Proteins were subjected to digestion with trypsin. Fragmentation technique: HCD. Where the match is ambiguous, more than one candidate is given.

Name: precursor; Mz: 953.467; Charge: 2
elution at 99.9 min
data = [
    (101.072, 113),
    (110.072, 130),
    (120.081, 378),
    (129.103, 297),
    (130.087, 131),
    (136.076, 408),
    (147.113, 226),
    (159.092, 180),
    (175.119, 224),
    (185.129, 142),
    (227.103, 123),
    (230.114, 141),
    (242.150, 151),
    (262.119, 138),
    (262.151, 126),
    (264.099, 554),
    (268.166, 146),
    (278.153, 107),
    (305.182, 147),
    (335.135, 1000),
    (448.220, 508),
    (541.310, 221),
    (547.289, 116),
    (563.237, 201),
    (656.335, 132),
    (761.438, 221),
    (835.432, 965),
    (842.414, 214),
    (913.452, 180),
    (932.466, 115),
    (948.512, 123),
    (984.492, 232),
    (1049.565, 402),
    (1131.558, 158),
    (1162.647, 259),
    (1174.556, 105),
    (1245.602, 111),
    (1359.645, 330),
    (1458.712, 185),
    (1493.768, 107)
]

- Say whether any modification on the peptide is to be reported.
  Yes, carbamylation on the N-terminus.

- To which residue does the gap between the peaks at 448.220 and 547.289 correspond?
  Taking the difference yields 99.069, in agreement with valine (V), residue mass 99.068.

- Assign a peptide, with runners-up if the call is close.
  1. [+43.0058]-YGALVNNFAAWDHVSAK (confidence 99%)

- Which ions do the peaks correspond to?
  147.11,y1 +K
305.18,y3 +SA
541.31,y5 +HV
656.34,y6 +D
842.41,y7 +W
913.45,y8 +A
984.49,y9 +A
1131.56,y10 +F
1245.60,y11 +N
1359.65,y12 +N
1458.71,y13 +V
264.10,b2 +[+43.0058]-YG
335.14,b3 +A
448.22,b4 +L
547.29,b5 +V
129.10,y1-18
130.09,y1-17
185.13,internal AL
242.15,internal GAL
262.12,internal NF
110.07,H immonium
120.08,F immonium
136.08,Y immonium
159.09,W immonium

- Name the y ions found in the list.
  y1, y3, y5, y6, y7, y8, y9, y10, y11, y12 and y13.

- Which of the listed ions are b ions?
  b2, b3, b4 and b5.